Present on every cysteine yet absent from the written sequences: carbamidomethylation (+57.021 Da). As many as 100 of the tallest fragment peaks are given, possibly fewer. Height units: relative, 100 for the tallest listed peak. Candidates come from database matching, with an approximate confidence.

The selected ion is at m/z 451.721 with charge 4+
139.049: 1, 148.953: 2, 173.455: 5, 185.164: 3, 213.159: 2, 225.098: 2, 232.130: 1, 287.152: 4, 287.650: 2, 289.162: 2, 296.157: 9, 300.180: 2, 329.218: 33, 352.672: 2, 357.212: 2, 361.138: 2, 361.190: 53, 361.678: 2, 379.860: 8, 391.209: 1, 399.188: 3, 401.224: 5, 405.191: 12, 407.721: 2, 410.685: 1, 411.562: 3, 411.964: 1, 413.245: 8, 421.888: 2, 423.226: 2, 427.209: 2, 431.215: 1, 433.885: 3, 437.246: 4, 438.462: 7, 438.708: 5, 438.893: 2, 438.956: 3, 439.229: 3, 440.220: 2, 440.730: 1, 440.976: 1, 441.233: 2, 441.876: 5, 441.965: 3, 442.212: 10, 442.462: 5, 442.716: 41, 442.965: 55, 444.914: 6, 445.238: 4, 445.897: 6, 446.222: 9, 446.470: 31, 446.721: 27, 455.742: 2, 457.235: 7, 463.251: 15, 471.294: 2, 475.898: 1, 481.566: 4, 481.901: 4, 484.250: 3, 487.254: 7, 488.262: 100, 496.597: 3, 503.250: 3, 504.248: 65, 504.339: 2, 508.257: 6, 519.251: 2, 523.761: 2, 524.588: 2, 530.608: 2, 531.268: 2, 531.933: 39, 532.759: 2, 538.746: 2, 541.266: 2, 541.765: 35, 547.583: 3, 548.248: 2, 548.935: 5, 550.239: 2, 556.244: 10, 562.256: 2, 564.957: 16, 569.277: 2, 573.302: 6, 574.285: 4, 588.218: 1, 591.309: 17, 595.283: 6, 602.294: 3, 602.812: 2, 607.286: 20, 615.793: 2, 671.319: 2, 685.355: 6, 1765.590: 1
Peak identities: y4 = 463.251, y4^2 = 232.130, y5 +Q = 591.309, y5^2 = 296.157, y6^2 +M = 361.678, b4 = 508.257, b8^2 = 455.742, b9^2 +G = 484.250, b10^2 +N(deam) = 541.765, b11^2 +M = 607.286, b11^3 = 405.191, b12^2 +Q = 671.319, b13^3 +T = 481.566, y4-H2O = 445.238, y4-NH3 = 446.222, y5-H2O = 573.302, y5-NH3 = 574.285, y5-H2O^2 = 287.152, y5-NH3^2 = 287.650, y6-H2O^2 = 352.672, y7-NH3^2 = 410.685, y10-H2O^2 = 538.746, b10-H2O^2 = 532.759, b13^3+i = 481.901
ID: RVDHTTVTGN(deam)MQTSQK
P(correct): 0.85
Modifications: deamidation on N10
Explained intensity: 20%
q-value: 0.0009
Species: Mus musculus

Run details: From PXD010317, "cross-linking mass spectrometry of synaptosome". Source organism: Mus musculus. Cross-linking mass spectrometry with the MS-cleavable cross-linker DSSO was used to map protein-protein interactions and complex architecture in synaptosome and microsome fractions from mouse hippocampus and cerebellum. Each preparation was fractionated by strong cation exchange and the later, higher-charged fractions were analysed by LC-MS. Sample conditions: run type: fraction series; strain: C57BL/6; material: hippocampus; extract: synaptosome fraction; treatment: DSSO cross-linking; fraction: SCX fraction 19. The proteins had been digested by trypsin. The instrument was LTQ Orbitrap Elite, and the fragmentation method was CID.